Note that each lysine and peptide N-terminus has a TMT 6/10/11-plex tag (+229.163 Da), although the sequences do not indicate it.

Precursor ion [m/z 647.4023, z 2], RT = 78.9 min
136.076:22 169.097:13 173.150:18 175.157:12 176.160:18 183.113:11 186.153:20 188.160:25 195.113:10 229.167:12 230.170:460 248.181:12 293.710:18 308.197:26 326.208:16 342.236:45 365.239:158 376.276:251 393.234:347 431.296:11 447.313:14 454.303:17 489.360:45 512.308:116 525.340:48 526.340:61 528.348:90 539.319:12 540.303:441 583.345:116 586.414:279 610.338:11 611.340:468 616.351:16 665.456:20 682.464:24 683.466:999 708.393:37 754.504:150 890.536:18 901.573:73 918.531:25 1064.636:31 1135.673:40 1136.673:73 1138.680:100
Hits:
- YFAPPIK | 99%
Share of listed intensity explained: 85%
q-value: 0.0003
Source protein: Large ribosomal subunit protein uL16m (mRpL16, O46082)
Taxon: Drosophila melanogaster
Ions assigned:
mz,ion
376.276,y1
489.360,y2
586.414,y3
683.466,y4
342.236,y4++
754.504,y5
901.573,y6
393.234,b1
540.303,b2
611.340,b3
708.393,b4
918.531,b6
665.456,y4-H2O
365.239,a1
512.308,a2
583.345,a3
890.536,a6
169.097,internal AP
195.113,internal PP
308.197,internal PPI
136.076,imm. Y
230.170,tag ion

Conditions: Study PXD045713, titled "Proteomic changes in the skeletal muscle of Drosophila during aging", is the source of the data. The sample was obtained from Drosophila melanogaster. Sample conditions: run type: fraction series; strain: w1118; material: thorax (skeletal muscle), male; mixed conditions: age 1 week and 8 weeks; fraction: 13. Digestion was done with trypsin. MS2 spectra: HCD, acquired on Orbitrap Fusion.